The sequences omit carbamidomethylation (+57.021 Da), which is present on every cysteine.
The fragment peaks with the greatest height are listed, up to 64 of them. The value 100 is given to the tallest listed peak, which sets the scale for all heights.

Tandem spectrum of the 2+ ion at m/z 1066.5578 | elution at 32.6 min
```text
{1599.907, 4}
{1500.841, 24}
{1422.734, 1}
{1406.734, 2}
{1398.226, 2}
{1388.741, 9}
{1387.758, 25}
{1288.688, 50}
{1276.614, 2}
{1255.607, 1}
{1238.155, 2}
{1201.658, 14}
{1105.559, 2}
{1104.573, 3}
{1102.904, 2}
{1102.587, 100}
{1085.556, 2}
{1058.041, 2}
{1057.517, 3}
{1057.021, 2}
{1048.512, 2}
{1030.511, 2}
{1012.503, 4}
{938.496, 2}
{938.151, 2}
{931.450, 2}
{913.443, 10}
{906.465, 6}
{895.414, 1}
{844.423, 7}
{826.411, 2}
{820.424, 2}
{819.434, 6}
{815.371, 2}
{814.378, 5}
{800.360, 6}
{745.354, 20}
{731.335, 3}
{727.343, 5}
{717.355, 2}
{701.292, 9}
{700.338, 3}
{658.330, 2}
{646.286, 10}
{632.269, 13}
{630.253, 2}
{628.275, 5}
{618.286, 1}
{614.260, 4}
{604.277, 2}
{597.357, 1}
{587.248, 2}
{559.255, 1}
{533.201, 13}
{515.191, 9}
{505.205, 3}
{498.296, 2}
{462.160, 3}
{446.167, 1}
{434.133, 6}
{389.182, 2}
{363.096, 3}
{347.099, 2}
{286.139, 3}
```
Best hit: VSCDAVLVSVPVSPSFELAR
Confidence in the match: 90%
Other possibilities: nothing close
Elemental formula: C94H154N24O30S
Monoisotopic mass: 2131.0983 Da
Precursor mass error: +1.3 ppm
Matched intensity: 78%
Observed mass: 2131.101 Da
Residues whose order the peaks leave open: V1-D4, P11-V12, P14-R20
What each peak is: [(286.139, "internal-DAV"), (347.099, "internal-CDA"), (363.096, "internal-SCD"), (434.133, "internal-SCDA"), (446.167, "internal-CDAV"), (462.160, "b4+"), (505.205, "a5+"), (515.191, "b5-H2O+"), (533.201, "b5+"), (604.277, "a6+"), (614.260, "b6-H2O+"), (632.269, "b6+"), (717.355, "a7+"), (727.343, "b7-H2O+"), (745.354, "b7+"), (819.434, "y7+"), (826.411, "b8-H2O+"), (844.423, "b8+"), (906.465, "y8+"), (913.443, "b9-H2O+"), (931.450, "b9+"), (1012.503, "b10-H2O+"), (1058.041, "p-NH3++"), (1085.556, "y10-NH3+"), (1102.587, "y10+"), (1201.658, "y11+"), (1288.688, "y12+"), (1387.758, "y13+"), (1500.841, "y14+"), (1599.907, "y15+")]

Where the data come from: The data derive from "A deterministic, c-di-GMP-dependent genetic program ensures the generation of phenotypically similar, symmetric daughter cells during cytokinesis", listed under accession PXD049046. Origin (species): Myxococcus xanthus. Recorded for this sample: material: cells; treatment: biotin 100 µM and cephalexin 35 µg/ml; time: 4 h; medium: 1% CTT liquid medium; extract: streptavidin enrichment of biotinylated proteins, on-bead tryptic digest. Protease: trypsin. Run on Orbitrap Exploris 480, fragmented with HCD.